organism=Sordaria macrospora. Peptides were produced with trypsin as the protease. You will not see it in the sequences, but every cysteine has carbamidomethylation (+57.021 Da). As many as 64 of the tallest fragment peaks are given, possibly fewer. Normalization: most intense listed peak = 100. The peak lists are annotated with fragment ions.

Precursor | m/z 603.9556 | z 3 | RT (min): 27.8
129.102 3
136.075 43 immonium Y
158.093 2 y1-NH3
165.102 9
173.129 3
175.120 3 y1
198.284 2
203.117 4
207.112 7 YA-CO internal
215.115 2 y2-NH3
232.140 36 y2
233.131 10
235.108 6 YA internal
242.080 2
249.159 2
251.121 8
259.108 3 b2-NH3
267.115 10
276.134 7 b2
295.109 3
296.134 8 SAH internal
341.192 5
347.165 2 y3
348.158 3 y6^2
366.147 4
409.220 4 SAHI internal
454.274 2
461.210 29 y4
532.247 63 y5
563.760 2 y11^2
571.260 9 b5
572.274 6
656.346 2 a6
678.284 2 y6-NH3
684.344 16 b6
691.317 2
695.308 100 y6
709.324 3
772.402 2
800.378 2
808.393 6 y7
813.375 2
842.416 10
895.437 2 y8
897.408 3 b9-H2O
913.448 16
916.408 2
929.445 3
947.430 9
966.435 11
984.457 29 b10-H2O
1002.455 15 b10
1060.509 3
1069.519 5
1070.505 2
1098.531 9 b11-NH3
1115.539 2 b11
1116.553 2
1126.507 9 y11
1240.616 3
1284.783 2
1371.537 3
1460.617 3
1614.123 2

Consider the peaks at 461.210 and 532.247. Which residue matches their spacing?
The interval measures 71.037 and matches alanine (A), residue mass 71.037.

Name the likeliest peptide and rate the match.
FQSAHISGSSIYANDGR
Estimated confidence: near certain, 99%
Probable co-eluting peptide: M(ox)FAEQMIGHK [z=2] - b2 295.109, y3 341.192, b3 366.147, y4 454.274, y7 842.416, y8 913.448